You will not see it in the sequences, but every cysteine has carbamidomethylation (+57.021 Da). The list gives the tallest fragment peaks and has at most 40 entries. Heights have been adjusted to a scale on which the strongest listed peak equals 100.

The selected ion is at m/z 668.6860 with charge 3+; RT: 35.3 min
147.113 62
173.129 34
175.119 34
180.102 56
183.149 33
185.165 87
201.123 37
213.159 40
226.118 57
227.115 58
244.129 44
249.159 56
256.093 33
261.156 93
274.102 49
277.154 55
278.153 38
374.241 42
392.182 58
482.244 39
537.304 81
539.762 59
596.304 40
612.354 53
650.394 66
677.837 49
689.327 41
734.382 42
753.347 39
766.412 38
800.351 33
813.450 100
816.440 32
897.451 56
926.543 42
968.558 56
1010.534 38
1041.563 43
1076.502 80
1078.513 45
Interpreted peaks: 147.113 -> y1, 261.156 -> y2, 374.241 -> y3, 537.304 -> y4, 650.394 -> y5, 813.450 -> y6, 926.543 -> y7, 1041.563 -> y8, 816.440 -> y13^2, 274.102 -> b3, 753.347 -> b7, 482.244 -> b9^2, 1078.513 -> b10, 539.762 -> b10^2, 596.304 -> b11^2, 677.837 -> b12^2, 734.382 -> b13^2, 244.129 -> y2-17, 256.093 -> b3-18, 173.129 -> TV-28 internal, 201.123 -> TV internal, 249.159 -> IY-28 internal, 277.154 -> IY internal, 392.182 -> DIY internal
Proposed sequence: DGTVHDKPLDIYLYLNK
Match confidence: 99%
Mods: none
Elemental formula: C92H142N22O28
Theoretical neutral mass: 2003.0364 Da
Bond coverage: 11 of 16
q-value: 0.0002
Observed mass: 2003.036 Da
Residues whose order the peaks leave open: D1-T3, H5-K7, P8-L9

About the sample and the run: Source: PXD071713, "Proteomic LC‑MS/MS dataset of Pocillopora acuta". In terms of species, the sample is from Pocillopora acuta. Sample conditions: material: whole larvae (pool of 10); time: stage 4 settler. The peptides come from proteins digested with trypsin. Fragmentation was carried out by HCD, with Q Exactive HF as the instrument.